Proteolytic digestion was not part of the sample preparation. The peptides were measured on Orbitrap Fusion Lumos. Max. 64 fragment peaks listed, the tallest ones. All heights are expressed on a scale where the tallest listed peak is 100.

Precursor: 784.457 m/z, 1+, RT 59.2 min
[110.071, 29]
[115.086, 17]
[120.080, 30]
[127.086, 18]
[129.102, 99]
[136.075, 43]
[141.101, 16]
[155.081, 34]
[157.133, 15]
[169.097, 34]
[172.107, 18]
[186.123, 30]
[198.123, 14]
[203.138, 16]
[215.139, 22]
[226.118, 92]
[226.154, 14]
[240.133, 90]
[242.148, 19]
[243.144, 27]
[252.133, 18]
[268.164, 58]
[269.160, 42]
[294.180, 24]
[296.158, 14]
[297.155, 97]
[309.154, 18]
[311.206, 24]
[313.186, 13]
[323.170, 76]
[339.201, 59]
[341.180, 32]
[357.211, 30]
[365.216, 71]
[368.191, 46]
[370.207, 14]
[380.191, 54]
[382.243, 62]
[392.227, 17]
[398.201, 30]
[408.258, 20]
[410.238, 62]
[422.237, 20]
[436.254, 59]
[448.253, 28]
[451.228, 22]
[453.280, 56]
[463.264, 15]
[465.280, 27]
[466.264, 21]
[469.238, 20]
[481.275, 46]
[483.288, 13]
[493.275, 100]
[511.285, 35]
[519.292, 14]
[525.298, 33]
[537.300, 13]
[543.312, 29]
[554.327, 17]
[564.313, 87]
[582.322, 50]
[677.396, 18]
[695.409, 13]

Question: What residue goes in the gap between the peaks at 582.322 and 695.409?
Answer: Subtraction gives 113.087, which matches the residue mass of leucine or isoleucine (L/I) (113.084).

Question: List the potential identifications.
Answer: ALGPAATLA, firm, 98%

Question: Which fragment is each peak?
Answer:
  157.133 a2
  203.138 y2
  226.118 int. GPA
  240.133 int. PAA
  242.148 b3
  268.164 int. LGP
  297.155 int. GPAA
  311.206 a4
  339.201 b4
  341.180 int. PAAT
  357.211 y4-H2O
  382.243 a5
  392.227 b5-H2O
  410.238 b5
  453.280 a6
  463.264 b6-H2O
  481.275 b6
  525.298 y6-H2O
  543.312 y6
  554.327 a7
  564.313 b7-H2O
  582.322 b7
  677.396 b8-H2O
  695.409 b8